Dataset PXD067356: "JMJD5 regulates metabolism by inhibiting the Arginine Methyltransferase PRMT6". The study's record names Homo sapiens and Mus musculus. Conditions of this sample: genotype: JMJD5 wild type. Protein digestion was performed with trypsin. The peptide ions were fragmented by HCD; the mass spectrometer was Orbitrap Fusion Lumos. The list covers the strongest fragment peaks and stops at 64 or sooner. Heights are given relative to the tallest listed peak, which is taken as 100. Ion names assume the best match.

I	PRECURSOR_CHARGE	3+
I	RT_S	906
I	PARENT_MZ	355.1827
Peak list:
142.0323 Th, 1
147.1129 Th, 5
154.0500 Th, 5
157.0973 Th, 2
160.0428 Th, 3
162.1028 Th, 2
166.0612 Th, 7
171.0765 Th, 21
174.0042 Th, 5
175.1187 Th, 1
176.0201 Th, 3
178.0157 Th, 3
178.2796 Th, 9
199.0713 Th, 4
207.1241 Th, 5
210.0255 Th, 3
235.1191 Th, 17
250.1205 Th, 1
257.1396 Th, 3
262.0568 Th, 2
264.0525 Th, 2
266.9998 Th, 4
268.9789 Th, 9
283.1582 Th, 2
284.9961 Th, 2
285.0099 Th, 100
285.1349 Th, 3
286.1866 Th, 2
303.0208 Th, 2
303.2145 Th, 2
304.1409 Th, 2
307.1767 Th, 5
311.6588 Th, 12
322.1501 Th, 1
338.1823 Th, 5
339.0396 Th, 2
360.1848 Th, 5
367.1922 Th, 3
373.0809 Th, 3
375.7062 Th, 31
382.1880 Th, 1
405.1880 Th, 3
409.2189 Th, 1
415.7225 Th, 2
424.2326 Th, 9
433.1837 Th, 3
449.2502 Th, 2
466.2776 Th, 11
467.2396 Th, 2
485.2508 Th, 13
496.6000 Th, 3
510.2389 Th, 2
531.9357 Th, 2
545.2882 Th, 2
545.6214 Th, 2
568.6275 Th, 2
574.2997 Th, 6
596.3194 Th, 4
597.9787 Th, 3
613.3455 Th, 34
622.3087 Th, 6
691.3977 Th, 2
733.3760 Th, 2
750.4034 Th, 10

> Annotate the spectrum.
613.3455 [y_4], 375.7062 [y_5(2+)], 466.2776 [y_3], 750.4034 [y_5], 424.2326 [y_6(2+)], 307.1767 [y_4(2+)], 147.1129 [y_1], 199.0713 [b_2-H2O], 596.3194 [y_4-NH3], 367.1922 [y_5-NH3(2+)], 433.1837 [b_4-H2O], 303.2145 [y_2], 733.3760 [y_5-NH3], 467.2396 [FYR internal], 286.1866 [y_2-NH3], 283.1582 [y_6(3+)], 304.1409 [SPH-H2O internal], 415.7225 [y_6-NH3(2+)], 449.2502 [y_3-NH3], 322.1501 [SPH internal], 382.1880 [PHF internal]

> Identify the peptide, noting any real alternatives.
ESPHFYRK
Conf.: 0.99